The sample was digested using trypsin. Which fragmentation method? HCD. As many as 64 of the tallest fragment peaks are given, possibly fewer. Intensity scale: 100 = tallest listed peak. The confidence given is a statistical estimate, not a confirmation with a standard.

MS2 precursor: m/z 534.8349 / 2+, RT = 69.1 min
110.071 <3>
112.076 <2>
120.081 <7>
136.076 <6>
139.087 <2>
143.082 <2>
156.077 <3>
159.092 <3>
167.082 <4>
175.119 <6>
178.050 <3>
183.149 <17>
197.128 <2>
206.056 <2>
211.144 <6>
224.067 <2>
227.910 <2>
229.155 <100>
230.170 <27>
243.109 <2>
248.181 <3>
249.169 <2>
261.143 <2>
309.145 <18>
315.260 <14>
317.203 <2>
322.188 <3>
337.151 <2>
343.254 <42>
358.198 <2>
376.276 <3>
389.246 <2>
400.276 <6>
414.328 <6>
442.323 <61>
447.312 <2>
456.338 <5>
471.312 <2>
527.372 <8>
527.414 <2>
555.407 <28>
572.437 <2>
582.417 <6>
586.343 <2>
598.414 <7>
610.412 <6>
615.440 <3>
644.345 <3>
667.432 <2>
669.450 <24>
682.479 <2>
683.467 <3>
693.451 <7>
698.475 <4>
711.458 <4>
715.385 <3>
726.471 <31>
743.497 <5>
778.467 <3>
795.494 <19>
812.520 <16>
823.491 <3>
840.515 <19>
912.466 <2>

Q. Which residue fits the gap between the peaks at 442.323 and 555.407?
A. The peaks are 113.084 apart, matching leucine or isoleucine (L/I) with residue mass 113.084.

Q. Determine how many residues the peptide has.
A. Peptide length = 8 residues.

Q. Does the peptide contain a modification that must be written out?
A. Yes, this peptide has a TMT 6/10/11-plex tag on the N-terminus.

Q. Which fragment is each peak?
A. 229.16 y2 +PI, 343.25 b1 +[TMT6plex]-L, 442.32 b2 +V, 555.41 b3 +I, 669.45 b4 +N, 726.47 b5 +G, 840.52 b6 +N, 211.14 y2-H2O, 823.49 b6-NH3, 315.26 a1, 414.33 a2, 527.41 a3, 698.48 a5, 812.52 a6, 230.17 cleaved tag

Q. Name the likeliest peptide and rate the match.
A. [TMT6plex]-LVINGNPI
Confidence: good
Alternatives: [TMT6plex]-LVLNGNPL, speculative

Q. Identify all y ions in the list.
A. y2.

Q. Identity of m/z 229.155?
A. m/z 229.155 corresponds to y2, i.e. the last 2 residues (PI), charge 1+.